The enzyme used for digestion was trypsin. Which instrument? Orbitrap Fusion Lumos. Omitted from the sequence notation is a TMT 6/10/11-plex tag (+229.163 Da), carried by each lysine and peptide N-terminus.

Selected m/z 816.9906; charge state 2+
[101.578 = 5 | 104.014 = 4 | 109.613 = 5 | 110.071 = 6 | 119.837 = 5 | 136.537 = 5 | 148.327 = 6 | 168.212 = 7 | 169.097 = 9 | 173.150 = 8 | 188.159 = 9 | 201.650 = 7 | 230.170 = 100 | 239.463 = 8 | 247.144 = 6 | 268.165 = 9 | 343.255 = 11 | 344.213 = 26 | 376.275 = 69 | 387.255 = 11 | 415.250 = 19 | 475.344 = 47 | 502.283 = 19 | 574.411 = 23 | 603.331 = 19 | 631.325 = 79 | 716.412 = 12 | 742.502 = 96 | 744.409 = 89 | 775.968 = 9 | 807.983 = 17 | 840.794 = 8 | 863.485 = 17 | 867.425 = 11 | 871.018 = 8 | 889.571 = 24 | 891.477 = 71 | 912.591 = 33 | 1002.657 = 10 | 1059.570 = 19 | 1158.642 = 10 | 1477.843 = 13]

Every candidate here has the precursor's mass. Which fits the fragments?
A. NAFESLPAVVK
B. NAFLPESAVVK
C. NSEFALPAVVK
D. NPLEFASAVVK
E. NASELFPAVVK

Final answer: E, NASELFPAVVK. Looking at matched b and y ions, we get 9 for A, 7 for B, 8 for C, 6 for D and 14 for E.

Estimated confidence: 99%
Assignments:
m/z 169.097: internal PA
m/z 230.170: whole tag
m/z 268.165: internal PAV
m/z 344.213: b1
m/z 376.275: y1
m/z 387.255: a2
m/z 415.250: b2
m/z 475.344: y2
m/z 502.283: b3
m/z 574.411: y3
m/z 603.331: a4
m/z 631.325: b4
m/z 716.412: a5
m/z 742.502: y5
m/z 744.409: b5
m/z 807.983: prec-H2O(2+)
m/z 863.485: a6
m/z 889.571: y6
m/z 891.477: b6
m/z 1002.657: y7
m/z 1059.570: b8
m/z 1158.642: b9